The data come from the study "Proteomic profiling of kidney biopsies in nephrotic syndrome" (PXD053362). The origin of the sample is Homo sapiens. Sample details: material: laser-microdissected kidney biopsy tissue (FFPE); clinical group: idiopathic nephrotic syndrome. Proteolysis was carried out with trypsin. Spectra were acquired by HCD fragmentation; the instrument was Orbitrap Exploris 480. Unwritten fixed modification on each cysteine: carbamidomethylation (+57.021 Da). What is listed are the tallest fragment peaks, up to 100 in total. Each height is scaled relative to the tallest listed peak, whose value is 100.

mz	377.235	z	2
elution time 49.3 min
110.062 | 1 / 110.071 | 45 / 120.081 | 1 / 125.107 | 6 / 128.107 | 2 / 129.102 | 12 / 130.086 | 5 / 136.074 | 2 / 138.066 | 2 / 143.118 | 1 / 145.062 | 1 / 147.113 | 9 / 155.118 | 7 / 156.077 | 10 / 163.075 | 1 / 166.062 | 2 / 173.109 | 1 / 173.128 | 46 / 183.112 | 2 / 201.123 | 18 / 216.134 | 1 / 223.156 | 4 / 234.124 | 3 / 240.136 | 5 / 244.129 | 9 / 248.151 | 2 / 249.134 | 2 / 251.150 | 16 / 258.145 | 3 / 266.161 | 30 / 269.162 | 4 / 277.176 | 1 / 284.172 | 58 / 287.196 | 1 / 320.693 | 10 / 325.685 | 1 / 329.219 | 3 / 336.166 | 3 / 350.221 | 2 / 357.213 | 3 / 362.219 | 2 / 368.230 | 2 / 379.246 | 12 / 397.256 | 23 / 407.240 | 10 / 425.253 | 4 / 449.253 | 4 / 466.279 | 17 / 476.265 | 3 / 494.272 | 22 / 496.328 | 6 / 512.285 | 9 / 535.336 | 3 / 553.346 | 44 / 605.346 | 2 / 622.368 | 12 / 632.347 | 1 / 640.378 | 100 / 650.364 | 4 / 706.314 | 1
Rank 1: LSGVLHK (99%)
Modifications: none | Monoisotopic mass: 752.4545 Da | Backbone bonds with an ion: 6 of 6 | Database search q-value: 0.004 | Species: Homo sapiens | Observed mass: 752.455 Da | Residues the ladder does not order: none
Peak identities: {"110.071": "imm(H)", "129.102": "y1-H2O", "130.086": "y1-NH3", "145.062": "internal SG", "147.113": "y1", "173.128": "a2", "183.112": "b2-H2O", "201.123": "b2", "223.156": "internal LH-CO", "240.136": "b3-H2O", "244.129": "internal SGV", "251.150": "internal LH", "258.145": "b3", "266.161": "y2-H2O", "277.176": "y5^2+", "284.172": "y2", "320.693": "y6^2+", "329.219": "a4", "350.221": "internal VLH", "357.213": "b4", "368.230": "p-H2O^2+", "379.246": "y3-H2O", "397.256": "y3", "407.240": "internal GVLH", "496.328": "y4", "553.346": "y5", "622.368": "y6-H2O", "640.378": "y6"}